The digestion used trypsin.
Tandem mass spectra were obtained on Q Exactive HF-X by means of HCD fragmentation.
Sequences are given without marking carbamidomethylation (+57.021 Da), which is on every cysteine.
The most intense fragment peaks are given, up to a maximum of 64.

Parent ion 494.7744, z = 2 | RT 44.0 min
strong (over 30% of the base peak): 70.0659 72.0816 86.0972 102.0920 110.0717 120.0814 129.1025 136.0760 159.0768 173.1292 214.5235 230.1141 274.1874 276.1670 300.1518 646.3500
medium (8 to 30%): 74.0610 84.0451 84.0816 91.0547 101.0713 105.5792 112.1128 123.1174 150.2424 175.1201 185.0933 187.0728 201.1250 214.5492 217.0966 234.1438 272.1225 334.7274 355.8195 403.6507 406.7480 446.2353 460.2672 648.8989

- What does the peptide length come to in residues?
  The peptide is 10 residues long.

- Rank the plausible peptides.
  TGALSIGDVR 99%

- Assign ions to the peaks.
  72.0816 -> Imm-V, 74.0610 -> a1, 86.0972 -> Imm-L/I, 159.0768 -> b2, 175.1201 -> y1, 230.1141 -> b3, 272.1225 -> internal-GDV, 274.1874 -> y2, 446.2353 -> y4, 646.3500 -> y6